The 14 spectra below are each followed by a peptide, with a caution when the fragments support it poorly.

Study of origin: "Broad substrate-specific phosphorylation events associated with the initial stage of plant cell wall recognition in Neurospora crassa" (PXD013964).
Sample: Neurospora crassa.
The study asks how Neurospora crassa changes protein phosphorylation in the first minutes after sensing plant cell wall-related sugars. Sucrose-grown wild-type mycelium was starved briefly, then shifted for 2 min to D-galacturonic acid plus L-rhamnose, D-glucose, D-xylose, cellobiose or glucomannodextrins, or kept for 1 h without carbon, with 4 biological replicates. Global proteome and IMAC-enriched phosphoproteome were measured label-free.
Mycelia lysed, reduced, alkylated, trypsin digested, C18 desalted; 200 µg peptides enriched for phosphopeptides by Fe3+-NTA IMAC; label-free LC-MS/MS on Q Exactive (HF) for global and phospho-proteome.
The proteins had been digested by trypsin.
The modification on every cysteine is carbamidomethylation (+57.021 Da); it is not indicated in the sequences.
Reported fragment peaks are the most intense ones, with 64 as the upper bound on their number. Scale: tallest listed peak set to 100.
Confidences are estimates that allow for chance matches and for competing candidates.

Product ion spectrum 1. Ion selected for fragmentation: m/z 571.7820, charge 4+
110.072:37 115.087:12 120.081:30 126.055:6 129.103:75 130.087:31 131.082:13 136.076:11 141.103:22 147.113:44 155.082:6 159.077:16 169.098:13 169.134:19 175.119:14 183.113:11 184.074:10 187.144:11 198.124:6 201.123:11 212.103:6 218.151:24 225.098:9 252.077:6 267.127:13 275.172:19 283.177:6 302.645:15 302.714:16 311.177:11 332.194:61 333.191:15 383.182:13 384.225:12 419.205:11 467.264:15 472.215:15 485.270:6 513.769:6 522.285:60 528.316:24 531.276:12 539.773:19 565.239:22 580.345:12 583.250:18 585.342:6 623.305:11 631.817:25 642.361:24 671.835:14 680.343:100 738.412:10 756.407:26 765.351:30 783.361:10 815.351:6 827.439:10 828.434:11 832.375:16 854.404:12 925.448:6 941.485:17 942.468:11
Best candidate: KS[Phospho]SVTISAAPPSHNANGGPVGGAK
Assignment confidence: 55%
Runners-up: KSS[Phospho]VTISAAPPSHNANGGPVGGAK 40%
The doubt is over which residue is modified.
Organism: Neurospora crassa
Fragment annotation (best match): 147.113 is y1, 218.151 is y2, 275.172 is y3, 332.194 is y4, 528.316 is y6, 585.342 is y7, 642.361 is y8, 756.407 is y9, 827.439 is y10, 941.485 is y11, 539.773 is y12^2, 631.817 is y14^2, 680.343 is y15^2, 583.250 is b5, 783.361 is b7, 854.404 is b8, 925.448 is b9, 129.103 is y1-18, 130.087 is y1-17, 201.123 is y2-17, 623.305 is y14-17^2, 671.835 is y15-17^2, 198.124 is b2-98, 384.225 is b4-98, 485.270 is b5-98, 565.239 is b5-18, 765.351 is b7-18, 383.182 is b7-18^2, 131.082 is int SA-28, 141.103 is int AP-28, 155.082 is int GP, 159.077 is int SA, 169.098 is int AP, 212.103 is int GGP, 225.098 is int SH, 419.205 is int PPSH, 110.072 is immonium H

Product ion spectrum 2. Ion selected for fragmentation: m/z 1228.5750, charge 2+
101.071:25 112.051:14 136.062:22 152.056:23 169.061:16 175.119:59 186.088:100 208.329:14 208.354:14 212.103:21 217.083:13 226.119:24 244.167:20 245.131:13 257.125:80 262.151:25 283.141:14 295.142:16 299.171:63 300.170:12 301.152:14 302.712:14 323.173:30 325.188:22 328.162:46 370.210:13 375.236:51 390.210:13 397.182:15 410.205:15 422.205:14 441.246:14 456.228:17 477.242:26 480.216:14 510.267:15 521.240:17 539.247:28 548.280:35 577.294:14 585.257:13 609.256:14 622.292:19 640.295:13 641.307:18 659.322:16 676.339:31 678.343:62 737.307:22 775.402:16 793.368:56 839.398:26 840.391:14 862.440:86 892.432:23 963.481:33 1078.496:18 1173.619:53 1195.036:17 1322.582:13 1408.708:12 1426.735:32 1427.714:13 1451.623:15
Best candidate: GQLMASAATTPSS[Phospho]PTISVQASTNR
Assignment confidence: 40%
Runners-up: GQLMASAATT[Phospho]PSSPTISVQASTNR 30%; GQLMASAAT[Phospho]TPSSPTISVQASTNR 15%; GQLMASAATTPS[Phospho]SPTISVQASTNR 10%
The doubt is over which residue is modified.
Organism: Neurospora crassa
Fragment annotation (best match): 175.119 is y1, 390.210 is y3, 477.242 is y4, 548.280 is y5, 676.339 is y6, 775.402 is y7, 862.440 is y8, 1173.619 is y11, 186.088 is b2, 299.171 is b3, 659.322 is b7, 1426.735 is y14-98, 169.061 is b2-17, 641.307 is b7-18, 301.152 is int ASAA, 101.071 is immonium Q

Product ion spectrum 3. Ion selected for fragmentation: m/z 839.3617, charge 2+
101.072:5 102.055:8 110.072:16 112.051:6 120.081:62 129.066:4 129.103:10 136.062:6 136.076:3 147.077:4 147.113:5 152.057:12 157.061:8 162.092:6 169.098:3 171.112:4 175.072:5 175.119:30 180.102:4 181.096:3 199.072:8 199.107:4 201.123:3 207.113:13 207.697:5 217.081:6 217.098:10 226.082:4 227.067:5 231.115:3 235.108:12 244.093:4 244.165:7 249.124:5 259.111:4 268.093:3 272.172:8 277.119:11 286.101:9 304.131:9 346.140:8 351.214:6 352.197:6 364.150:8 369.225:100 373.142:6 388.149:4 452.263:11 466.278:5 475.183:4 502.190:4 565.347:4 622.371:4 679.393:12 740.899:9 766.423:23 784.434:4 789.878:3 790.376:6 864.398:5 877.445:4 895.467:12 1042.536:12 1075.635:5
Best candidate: FSSSEFESGGLT[Phospho]PPR
Assignment confidence: 99%
Modifications: phosphorylation on T12
Error: +0.3 ppm
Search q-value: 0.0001
Organism: Neurospora crassa
Fragment annotation: 175.119 is y1, 272.172 is y2, 369.225 is y3, 864.398 is y8, 235.108 is b2, 351.214 is y3-18, 352.197 is y3-17, 452.263 is y4-98, 565.347 is y5-98, 622.371 is y6-98, 679.393 is y7-98, 766.423 is y8-98, 895.467 is y9-98, 1042.536 is y10-98, 217.098 is b2-18, 304.131 is b3-18, 207.113 is a2, 790.376 is p-98^2, 147.077 is int SS-28, 157.061 is int SS-18, 171.112 is int GL, 175.072 is int SS, 199.072 is int SE-18, 217.081 is int SE, 249.124 is int EF-28, 277.119 is int EF, 346.140 is int SEF-18, 364.150 is int SEF, 102.055 is immonium E, 120.081 is immonium F

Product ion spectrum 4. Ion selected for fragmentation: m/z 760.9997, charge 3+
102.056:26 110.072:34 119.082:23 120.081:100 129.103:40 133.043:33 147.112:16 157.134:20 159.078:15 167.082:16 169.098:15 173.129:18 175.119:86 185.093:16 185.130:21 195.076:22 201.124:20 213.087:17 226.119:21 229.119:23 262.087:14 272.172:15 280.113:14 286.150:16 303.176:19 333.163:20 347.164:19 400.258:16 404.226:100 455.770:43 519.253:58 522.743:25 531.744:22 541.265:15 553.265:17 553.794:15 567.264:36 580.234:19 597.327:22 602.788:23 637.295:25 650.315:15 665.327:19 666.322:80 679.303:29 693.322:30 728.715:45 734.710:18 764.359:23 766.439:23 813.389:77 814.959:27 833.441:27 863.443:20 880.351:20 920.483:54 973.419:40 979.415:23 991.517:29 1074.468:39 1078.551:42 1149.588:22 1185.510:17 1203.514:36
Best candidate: LASS[Phospho]PTENVVETCFFDTQR
Assignment confidence: 70%
Runners-up: LAS[Phospho]SPTENVVETCFFDTQR 15%; LASSPT[Phospho]ENVVETCFFDTQR 10%
The doubt is over which residue is modified.
Organism: Neurospora crassa
Fragment annotation (best match): 175.119 is y1, 303.176 is y2, 404.226 is y3, 519.253 is y4, 666.322 is y5, 813.389 is y6, 973.419 is y7, 1074.468 is y8, 1203.514 is y9, 185.130 is b2, 880.351 is b8, 979.415 is b9, 286.150 is y2-17, 1185.510 is y9-18, 157.134 is a2, 541.265 is int PTENV, 102.056 is immonium E, 120.081 is immonium F, 133.043 is immonium C(cam)

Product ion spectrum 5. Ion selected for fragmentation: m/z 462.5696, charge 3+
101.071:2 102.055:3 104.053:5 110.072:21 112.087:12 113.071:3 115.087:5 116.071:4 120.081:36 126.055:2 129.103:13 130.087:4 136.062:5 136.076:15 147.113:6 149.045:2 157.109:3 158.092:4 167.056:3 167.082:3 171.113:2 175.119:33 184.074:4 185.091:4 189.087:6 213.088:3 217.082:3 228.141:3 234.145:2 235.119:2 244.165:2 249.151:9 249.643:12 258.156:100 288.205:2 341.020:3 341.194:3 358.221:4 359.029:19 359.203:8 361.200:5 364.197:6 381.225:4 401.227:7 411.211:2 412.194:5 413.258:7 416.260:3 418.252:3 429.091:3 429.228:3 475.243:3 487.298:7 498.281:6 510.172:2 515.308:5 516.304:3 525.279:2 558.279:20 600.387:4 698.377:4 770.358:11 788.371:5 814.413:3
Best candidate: ARS[Phospho]DLYLAQLR
Assignment confidence: 90%
Runners-up: ARSDLY[Phospho]LAQLR 10%
The doubt is over which residue is modified.
Modifications: phosphorylation on S3
Error: +0.4 ppm
Organism: Neurospora crassa
Fragment annotation (best match): 175.119 is y1, 288.205 is y2, 416.260 is y3, 487.298 is y4, 600.387 is y5, 228.141 is b2, 510.172 is b4, 157.109 is y1-18, 158.092 is y1-17, 412.194 is b4-98, 525.279 is b5-98, 101.071 is immonium Q, 112.087 is immonium R-17, 136.076 is immonium Y

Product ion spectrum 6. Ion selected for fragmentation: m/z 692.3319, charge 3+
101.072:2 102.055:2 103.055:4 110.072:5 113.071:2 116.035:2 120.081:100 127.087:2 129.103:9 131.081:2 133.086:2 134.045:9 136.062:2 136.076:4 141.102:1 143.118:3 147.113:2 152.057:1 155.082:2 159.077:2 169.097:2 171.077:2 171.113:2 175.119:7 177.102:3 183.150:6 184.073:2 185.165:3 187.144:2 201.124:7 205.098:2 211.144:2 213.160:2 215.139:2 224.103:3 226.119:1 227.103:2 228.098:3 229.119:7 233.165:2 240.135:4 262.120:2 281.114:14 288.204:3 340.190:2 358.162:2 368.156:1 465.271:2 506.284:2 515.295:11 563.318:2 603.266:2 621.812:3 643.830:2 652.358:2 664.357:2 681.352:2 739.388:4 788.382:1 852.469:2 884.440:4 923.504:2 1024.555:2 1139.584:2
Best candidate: ASTS[Phospho]GPIELDTALSHPGSVR
Assignment confidence: 65%
Runners-up: AST[Phospho]SGPIELDTALSHPGSVR 20%; anything else 15%
The doubt is over which residue is modified.
Organism: Neurospora crassa
Fragment annotation (best match): 175.119 is y1, 515.295 is y5, 652.358 is y6, 739.388 is y7, 852.469 is y8, 923.504 is y9, 1024.555 is y10, 1139.584 is y11, 159.077 is b2, 131.081 is a2, 102.055 is immonium E, 110.072 is immonium H

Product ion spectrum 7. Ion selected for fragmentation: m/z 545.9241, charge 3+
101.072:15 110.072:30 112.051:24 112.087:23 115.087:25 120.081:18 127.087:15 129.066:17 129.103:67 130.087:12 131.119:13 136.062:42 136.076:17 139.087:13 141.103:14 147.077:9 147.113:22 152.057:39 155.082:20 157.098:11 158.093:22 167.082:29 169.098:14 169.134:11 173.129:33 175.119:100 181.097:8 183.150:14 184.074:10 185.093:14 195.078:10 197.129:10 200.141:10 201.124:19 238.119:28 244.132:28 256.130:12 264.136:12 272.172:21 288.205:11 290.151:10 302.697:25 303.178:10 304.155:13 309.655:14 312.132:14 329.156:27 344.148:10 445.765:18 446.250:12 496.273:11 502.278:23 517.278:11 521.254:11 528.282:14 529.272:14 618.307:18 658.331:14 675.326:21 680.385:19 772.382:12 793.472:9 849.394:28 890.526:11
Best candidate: VKPSPSST[Phospho]PGPMSQR
Assignment confidence: 40%
Runners-up: VKPS[Phospho]PSSTPGPMSQR 30%; VKPSPSS[Phospho]TPGPMSQR 10%; VKPSPS[Phospho]STPGPMSQR 10%
The doubt is over which residue is modified.
Organism: Neurospora crassa
Fragment annotation (best match): 175.119 is y1, 303.178 is y2, 521.254 is y4, 618.307 is y5, 309.655 is y5^2, 675.326 is y6, 772.382 is y7, 158.093 is y1-17, 329.156 is y6-18^2, 101.072 is immonium Q, 112.087 is immonium R-17

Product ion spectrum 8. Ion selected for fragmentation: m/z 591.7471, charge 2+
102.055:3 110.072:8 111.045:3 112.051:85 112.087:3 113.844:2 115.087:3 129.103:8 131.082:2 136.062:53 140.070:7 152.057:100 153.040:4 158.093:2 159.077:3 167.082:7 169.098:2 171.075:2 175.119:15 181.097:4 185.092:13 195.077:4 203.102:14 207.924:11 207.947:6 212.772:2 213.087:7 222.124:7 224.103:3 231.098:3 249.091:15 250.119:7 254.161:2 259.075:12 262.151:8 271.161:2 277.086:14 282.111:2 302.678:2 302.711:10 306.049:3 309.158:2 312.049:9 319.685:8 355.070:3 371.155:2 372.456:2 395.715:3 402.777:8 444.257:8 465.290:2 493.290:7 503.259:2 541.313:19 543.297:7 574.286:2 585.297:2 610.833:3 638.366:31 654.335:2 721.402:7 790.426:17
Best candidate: M[Oxidation]EST[Phospho]PPPATR
Assignment confidence: 80%
Runners-up: M[Oxidation]ES[Phospho]TPPPATR 20%
The doubt is over which residue is modified.
Organism: Neurospora crassa
Fragment annotation (best match): 175.119 is y1, 444.257 is y4, 541.313 is y5, 271.161 is y5^2, 638.366 is y6, 319.685 is y6^2, 277.086 is b2, 158.093 is y1-17, 262.151 is y5-18^2, 721.402 is y7-98, 213.087 is b2-64, 259.075 is b2-18, 249.091 is a2, 102.055 is immonium E, 112.087 is immonium R-17

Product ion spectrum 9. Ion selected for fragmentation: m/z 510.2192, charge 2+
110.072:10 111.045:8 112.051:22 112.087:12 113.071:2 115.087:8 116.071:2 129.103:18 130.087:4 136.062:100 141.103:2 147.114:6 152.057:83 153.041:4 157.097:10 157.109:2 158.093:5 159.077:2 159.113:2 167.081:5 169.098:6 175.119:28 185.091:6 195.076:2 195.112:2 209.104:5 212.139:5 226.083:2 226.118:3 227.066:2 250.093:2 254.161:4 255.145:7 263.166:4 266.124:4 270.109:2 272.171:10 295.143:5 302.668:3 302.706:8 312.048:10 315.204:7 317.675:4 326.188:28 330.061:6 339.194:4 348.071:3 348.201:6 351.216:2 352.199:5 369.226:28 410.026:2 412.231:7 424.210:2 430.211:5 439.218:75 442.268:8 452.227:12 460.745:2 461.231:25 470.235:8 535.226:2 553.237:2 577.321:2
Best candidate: [Gln->pyro-Glu]-QDT[Phospho]SRPPR
Assignment confidence: 60%
Runners-up: [Gln->pyro-Glu]-QDTS[Phospho]RPPR 35%
The doubt is over which residue is modified.
Organism: Neurospora crassa
Fragment annotation (best match): 175.119 is y1, 272.171 is y2, 369.226 is y3, 263.166 is y4^2, 227.066 is b2, 157.109 is y1-18, 158.093 is y1-17, 254.161 is y2-18, 255.145 is y2-17, 351.216 is y3-18, 352.199 is y3-17, 348.201 is y6-98^2, 553.237 is b5-98, 461.231 is p-98^2, 112.087 is immonium R-17

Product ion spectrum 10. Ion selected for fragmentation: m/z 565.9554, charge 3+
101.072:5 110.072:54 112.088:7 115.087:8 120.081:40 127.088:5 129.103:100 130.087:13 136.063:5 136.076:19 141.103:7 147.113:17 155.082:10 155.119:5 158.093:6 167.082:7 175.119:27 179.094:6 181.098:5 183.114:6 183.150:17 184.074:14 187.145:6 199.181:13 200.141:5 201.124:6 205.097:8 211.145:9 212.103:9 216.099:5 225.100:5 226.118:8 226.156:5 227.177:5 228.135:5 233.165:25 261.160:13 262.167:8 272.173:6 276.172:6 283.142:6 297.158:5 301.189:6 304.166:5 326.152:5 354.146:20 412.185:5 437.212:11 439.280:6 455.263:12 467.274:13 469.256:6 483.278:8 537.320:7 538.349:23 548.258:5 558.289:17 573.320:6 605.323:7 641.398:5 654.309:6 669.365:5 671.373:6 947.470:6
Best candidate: IFKPM[Oxidation]S[Phospho]PKLPGAADK
Assignment confidence: 90%
Modifications: oxidation on M5 and phosphorylation on S6
Error: -1.4 ppm
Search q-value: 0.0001
Organism: Neurospora crassa
Fragment annotation: 147.113 is y1, 558.289 is y6, 671.373 is y7, 654.309 is y12^2, 261.160 is b2, 129.103 is y1-18, 130.087 is y1-17, 483.278 is y10-98^2, 605.323 is y12-98^2, 669.365 is y13-98^2, 233.165 is a2, 226.118 is int PGA, 297.158 is int PGAA, 412.185 is int PGAAD, 120.081 is immonium F

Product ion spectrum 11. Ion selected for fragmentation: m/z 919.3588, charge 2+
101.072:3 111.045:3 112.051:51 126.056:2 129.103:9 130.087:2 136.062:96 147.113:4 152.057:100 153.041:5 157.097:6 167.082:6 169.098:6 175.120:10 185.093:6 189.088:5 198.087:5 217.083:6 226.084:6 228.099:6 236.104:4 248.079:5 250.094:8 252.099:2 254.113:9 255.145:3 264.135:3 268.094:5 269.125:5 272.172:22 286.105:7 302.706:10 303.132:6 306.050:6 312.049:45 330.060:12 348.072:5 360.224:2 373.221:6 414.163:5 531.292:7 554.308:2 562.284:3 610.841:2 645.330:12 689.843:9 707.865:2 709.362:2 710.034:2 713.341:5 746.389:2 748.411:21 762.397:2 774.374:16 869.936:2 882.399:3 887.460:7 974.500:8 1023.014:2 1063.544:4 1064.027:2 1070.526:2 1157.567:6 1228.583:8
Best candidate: SES[Phospho]QAS[Phospho]NSIENGTTPR
Assignment confidence: 70%
Runners-up: S[Phospho]ESQAS[Phospho]NSIENGTTPR 10%; SES[Phospho]QASNS[Phospho]IENGTTPR 5%
The doubt is over which residue is modified.
Organism: Neurospora crassa
Fragment annotation (best match): 175.120 is y1, 272.172 is y2, 373.221 is y3, 531.292 is y5, 645.330 is y6, 774.374 is y7, 887.460 is y8, 974.500 is y9, 217.083 is b2, 255.145 is y2-17, 1070.526 is y10-18, 1157.567 is y11-98, 1228.583 is y12-98, 286.105 is b3-98, 414.163 is b4-98, 189.088 is a2, 101.072 is immonium Q

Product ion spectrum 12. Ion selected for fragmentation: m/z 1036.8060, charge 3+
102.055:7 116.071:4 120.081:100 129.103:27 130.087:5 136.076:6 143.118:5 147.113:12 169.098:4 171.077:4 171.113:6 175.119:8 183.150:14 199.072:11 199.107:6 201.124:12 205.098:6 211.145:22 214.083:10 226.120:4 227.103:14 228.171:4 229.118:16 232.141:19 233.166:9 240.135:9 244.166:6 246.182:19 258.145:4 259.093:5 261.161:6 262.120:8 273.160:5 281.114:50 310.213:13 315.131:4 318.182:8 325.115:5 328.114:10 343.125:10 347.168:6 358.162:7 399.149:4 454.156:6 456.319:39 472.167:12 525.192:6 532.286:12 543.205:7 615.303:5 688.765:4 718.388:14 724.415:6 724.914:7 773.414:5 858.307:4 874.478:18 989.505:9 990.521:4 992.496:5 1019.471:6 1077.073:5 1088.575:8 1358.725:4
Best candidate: S[Phospho]GSEEAEDAPLVLDEQGNVVDGVSVGKDGR
Assignment confidence: 55%
Runners-up: SGS[Phospho]EEAEDAPLVLDEQGNVVDGVSVGKDGR 35%
The doubt is over which residue is modified.
Organism: Neurospora crassa
Fragment annotation (best match): 175.119 is y1, 232.141 is y2, 347.168 is y3, 532.286 is y5, 718.388 is y7, 874.478 is y9, 989.505 is y10, 1088.575 is y11, 1077.073 is y21^2, 214.083 is b3-98, 343.125 is b4-98, 472.167 is b5-98, 543.205 is b6-98, 858.307 is b9-98, 310.213 is int PLV, 315.131 is int EQG, 358.162 is int LDE, 102.055 is immonium E

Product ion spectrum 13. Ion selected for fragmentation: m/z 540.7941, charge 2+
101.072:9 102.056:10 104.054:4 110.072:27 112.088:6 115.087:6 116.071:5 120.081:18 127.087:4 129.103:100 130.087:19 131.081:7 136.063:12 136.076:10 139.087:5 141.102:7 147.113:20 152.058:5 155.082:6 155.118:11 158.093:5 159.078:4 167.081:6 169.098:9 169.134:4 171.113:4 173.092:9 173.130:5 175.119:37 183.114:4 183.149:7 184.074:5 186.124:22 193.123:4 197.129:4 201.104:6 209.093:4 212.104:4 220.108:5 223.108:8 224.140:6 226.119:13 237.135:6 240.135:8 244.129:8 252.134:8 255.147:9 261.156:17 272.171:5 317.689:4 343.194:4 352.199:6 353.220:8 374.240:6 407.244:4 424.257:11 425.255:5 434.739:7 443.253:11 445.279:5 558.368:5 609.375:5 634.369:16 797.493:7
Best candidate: GKS[Phospho]GLLALNK
Assignment confidence: 99%
Modifications: phosphorylation on S3
Error: -0.3 ppm
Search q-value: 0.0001
Organism: Neurospora crassa
Fragment annotation: 147.113 is y1, 261.156 is y2, 374.240 is y3, 445.279 is y4, 186.124 is b2, 129.103 is y1-18, 130.087 is y1-17, 244.129 is y2-17, 797.493 is y8-98, 169.098 is b2-17, 255.147 is b3-98, 425.255 is b5-98, 609.375 is b7-98

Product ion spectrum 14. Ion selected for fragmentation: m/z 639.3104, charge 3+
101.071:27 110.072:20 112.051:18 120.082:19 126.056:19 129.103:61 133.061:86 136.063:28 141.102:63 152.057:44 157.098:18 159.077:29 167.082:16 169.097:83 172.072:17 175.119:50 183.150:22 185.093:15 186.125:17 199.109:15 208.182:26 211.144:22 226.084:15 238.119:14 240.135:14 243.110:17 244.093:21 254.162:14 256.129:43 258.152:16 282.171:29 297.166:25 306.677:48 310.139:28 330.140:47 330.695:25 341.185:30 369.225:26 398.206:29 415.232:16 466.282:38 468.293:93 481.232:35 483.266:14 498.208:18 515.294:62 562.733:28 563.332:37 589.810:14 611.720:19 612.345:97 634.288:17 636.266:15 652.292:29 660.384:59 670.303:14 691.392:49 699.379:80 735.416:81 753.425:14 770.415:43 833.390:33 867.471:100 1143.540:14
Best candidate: ASTPETT[Phospho]PLAPASPPATAR
Assignment confidence: 40%
Runners-up: AST[Phospho]PETTPLAPASPPATAR 35%; ASTPET[Phospho]TPLAPASPPATAR 15%; anything else 10%
The doubt is over which residue is modified.
Organism: Neurospora crassa
Fragment annotation (best match): 175.119 is y1, 515.294 is y5, 258.152 is y5^2, 612.345 is y6, 306.677 is y6^2, 699.379 is y7, 770.415 is y8, 867.471 is y9, 159.077 is b2, 341.185 is y7-18^2, 670.303 is b7-98, 238.119 is int PAS-18, 240.135 is int APA, 256.129 is int PAS